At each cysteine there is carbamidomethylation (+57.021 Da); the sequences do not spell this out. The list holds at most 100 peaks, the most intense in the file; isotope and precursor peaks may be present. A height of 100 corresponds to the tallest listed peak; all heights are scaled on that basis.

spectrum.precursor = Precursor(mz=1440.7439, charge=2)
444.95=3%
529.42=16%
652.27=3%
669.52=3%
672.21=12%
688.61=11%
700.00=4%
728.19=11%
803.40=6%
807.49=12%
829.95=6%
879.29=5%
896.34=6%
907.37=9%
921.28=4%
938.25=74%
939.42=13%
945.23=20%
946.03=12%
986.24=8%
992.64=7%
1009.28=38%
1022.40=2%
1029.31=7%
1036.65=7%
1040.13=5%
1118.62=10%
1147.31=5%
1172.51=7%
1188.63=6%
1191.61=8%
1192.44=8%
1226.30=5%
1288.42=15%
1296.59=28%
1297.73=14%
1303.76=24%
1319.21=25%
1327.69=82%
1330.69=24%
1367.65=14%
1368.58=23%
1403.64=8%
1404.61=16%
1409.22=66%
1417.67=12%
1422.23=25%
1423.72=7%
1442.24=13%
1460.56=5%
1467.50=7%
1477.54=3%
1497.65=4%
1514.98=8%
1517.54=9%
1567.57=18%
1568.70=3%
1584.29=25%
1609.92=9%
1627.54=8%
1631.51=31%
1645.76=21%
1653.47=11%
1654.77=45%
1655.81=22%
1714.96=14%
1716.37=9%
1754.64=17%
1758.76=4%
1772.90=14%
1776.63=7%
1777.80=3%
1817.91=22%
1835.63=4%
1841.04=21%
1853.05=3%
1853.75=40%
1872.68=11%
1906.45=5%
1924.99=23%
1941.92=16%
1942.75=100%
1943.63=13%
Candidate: LIPFSPAVNTSVSTVASTVAPM[+15.9949]YAGDLR
Conf.: 90%
Modified residues: oxidation on M22 | Chemical formula: C128H206N32O41S | Calculated monoisotopic mass: 2879.4739 Da | Error: -0.2 ppm | From protein: Supervillin (SVIL, O95425) | Protein positions: 868-895 | Stretches of unproven order: P3-N9, S11-V12, T14-V15, A16-T18, P21-R28
What each peak is:
938.25 y8
1009.28 y9
1367.65 y13
1567.57 y15
1654.77 y16
1841.04 y18
1941.92 y19
1327.69 y26 2+
1772.90 b18
1942.75 b20
1191.61 y11-H2O
1192.44 y11-NH3
807.49 b8-H2O
1022.40 b10-H2O
1853.75 b19-H2O
1924.99 b20-H2O
1296.59 y12 or b13-NH3
1568.70 y15 isotope
1655.81 y16 isotope
1943.63 b20 isotope

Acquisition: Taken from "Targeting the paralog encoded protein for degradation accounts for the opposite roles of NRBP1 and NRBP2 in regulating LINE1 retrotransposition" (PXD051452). Biological source: Homo sapiens. Sample details: strain: MCF-7; material: cells; extract: immunoprecipitate, in-gel trypsin digest. Proteins were proteolysed with trypsin. Fragment tolerance: 0.5 m/z.